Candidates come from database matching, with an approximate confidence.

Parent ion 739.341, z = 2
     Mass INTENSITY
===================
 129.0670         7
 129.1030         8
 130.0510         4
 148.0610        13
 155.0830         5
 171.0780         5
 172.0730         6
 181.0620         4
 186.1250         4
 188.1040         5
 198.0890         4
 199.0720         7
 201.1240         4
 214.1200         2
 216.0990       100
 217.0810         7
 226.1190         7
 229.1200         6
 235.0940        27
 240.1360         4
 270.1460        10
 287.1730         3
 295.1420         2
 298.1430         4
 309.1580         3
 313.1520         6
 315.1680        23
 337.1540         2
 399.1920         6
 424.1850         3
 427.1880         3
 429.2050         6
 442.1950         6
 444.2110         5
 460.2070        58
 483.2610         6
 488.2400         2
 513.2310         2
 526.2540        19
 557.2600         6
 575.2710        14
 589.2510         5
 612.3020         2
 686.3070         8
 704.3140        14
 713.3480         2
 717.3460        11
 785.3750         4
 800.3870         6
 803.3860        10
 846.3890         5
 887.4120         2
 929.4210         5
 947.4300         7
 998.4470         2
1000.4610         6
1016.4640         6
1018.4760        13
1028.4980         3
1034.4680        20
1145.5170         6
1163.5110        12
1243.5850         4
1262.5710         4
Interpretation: TNVESTEKEPGASE
Probability: 99%
Alternative assignments: none
Mods: none
Calculated mass: 1476.6580 Da
Bond coverage: 10 of 13
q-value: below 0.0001
Ion assignments: y1 = 148.0610, y2 = 235.0940, y5 = 460.2070, y6 = 589.2510, y7 = 717.3460, y8 = 846.3890, y9 = 947.4300, y10 = 1034.4680, y11 = 1163.5110, y12 = 1262.5710, b2 = 216.0990, b3 = 315.1680, b4 = 444.2110, b9 = 1018.4760, b12 = 1243.5850, y1-H2O = 130.0510, y2-H2O = 217.0810, y5-H2O = 442.1950, y9-H2O = 929.4210, y10-H2O = 1016.4640, b2-H2O = 198.0890, b2-NH3 = 199.0720, b3-NH3 = 298.1430, b4-NH3 = 427.1880, b5-H2O = 513.2310, b9-H2O = 1000.4610, a2 = 188.1040, a3 = 287.1730, internal GA = 129.0670, internal PG = 155.0830, internal NV-CO = 186.1250, internal VE-CO = 201.1240, internal NV = 214.1200, internal PGA = 226.1190, internal VE = 229.1200, internal PGAS = 313.1520, internal TEKE = 488.2400

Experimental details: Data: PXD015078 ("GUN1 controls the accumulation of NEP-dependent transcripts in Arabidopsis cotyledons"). The sample is from Arabidopsis thaliana. Experimental condition: strain: Col-0; genotype: wild type; material: seedlings (cotyledons); treatment: lincomycin; time: 6 days after sowing; extract: soluble protein fraction. Proteins were subjected to digestion with trypsin. MS used: Q Exactive.